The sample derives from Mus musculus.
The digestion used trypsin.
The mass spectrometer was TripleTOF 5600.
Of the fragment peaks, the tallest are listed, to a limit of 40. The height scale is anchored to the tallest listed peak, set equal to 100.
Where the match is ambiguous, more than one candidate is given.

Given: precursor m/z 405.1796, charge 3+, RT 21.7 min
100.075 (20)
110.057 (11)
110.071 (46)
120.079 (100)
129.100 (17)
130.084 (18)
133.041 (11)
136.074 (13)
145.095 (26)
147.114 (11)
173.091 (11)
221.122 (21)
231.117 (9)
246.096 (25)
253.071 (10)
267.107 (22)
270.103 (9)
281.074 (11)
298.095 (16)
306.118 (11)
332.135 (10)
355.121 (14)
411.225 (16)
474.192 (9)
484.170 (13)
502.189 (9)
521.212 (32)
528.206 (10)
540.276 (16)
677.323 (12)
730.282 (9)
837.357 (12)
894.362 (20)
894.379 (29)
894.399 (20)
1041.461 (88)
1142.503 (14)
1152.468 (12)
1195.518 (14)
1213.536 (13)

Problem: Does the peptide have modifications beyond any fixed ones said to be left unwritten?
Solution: Yes. To be listed: carbamidomethylation on C5.

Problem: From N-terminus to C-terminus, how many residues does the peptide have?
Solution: The peptide has 10 residues.

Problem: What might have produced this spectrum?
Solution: ATFGC[Carbamidomethyl]HETYK (prob. 99%)

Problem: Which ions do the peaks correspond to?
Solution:
  110.071 immonium H
  120.079 immonium F
  130.084 y1-NH3
  136.074 immonium Y
  145.095 a2
  147.114 y1
  173.091 b2
  355.121 int(GC[Carbamidomethyl]H)
  411.225 y3
  502.189 int(FGC[Carbamidomethyl]H)
  540.276 y4
  677.323 y5
  837.357 y6
  894.379 y7
  1041.461 y8
  1142.503 y9
  1213.536 precursor